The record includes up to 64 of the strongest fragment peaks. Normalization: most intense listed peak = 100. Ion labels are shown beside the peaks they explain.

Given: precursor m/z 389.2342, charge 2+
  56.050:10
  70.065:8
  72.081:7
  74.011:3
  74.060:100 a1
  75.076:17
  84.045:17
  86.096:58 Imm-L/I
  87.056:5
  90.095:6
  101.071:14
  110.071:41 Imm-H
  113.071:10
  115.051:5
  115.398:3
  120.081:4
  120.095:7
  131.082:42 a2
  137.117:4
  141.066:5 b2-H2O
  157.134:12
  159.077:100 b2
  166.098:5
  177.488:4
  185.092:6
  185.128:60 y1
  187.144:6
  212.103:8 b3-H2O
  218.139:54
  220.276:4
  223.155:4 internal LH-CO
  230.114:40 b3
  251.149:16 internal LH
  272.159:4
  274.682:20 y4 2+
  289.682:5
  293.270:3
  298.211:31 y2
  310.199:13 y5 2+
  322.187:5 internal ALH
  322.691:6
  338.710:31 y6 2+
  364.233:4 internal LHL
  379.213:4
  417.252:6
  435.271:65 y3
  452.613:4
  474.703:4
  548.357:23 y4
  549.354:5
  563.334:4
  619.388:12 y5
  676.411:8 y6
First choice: TGALHLR(+10.01)
Confidence: 99%
Modified residues: a heavy SILAC label on R7; Formula: C27[13C]6H58N8[15N]4O9; Precursor error: +0.8 ppm; Intensity explained: 73%; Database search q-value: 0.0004; Observed mass: 776.454 Da

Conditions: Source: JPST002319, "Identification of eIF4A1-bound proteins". Sampled organism(s): Homo sapiens. The digestion used trypsin. Instrument | Q Exactive.